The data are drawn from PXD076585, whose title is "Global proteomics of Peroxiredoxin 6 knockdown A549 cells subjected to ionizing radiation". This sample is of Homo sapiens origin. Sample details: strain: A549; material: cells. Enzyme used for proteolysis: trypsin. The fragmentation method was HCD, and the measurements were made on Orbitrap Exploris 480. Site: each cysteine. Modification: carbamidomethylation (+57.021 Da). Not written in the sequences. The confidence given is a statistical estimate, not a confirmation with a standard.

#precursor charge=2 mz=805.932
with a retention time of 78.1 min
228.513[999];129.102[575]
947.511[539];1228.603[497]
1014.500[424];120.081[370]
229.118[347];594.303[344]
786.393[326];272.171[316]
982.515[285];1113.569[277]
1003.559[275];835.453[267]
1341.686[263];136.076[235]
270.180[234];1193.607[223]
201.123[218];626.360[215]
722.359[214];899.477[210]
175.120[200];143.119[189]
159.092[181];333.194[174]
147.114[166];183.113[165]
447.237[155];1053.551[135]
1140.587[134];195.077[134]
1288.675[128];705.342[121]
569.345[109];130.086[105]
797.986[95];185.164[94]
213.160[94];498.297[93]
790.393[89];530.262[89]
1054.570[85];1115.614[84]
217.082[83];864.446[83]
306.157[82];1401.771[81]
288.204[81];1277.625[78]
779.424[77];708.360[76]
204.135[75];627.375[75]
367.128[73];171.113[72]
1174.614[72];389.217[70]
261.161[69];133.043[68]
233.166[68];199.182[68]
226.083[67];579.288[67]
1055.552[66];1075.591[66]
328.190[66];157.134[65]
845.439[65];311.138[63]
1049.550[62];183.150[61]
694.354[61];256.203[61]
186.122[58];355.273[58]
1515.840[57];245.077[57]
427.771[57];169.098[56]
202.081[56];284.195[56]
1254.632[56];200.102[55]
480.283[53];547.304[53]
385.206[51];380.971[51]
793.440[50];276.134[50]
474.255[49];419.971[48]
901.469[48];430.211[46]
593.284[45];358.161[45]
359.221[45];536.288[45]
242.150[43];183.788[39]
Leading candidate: VGILDVDLCGPSIPR
Assignment confidence: almost certain
Elemental formula: C70H119N19O22S | Calculated mass: 1609.8498 Da | Share of listed intensity explained: 28% | Bond coverage: 10 of 14 | Protein: Cytosolic Fe-S cluster assembly factor NUBP2 (NUBP2, Q9Y5Y2) | Organism: Homo sapiens | Precursor neutral mass: 1609.849 Da
Fragment annotation: 129.102 [a2]; 133.043 [Imm-C(cam)]; 175.120 [y1]; 270.180 [b3]; 272.171 [y2]; 284.195 [int(GIL)]; 480.283 [b5-18]; 498.297 [b5]; 569.345 [y5]; 626.360 [y6]; 786.393 [y7]; 899.477 [y8]; 1014.500 [y9]; 1113.569 [y10]; 1228.603 [y11]; 1341.686 [y12]
Probable co-eluting peptide: LDENSAFLQFNWK (2+), giving 147.114 [y1]; 229.118 [b2]; 333.194 [y2]; 358.161 [b3]; 447.237 [y3]; 594.303 [y4]; 722.359 [y5]; 835.453 [y6]; 982.515 [y7]; 1053.551 [y8]; 1140.587 [y9]; 1254.632 [y10]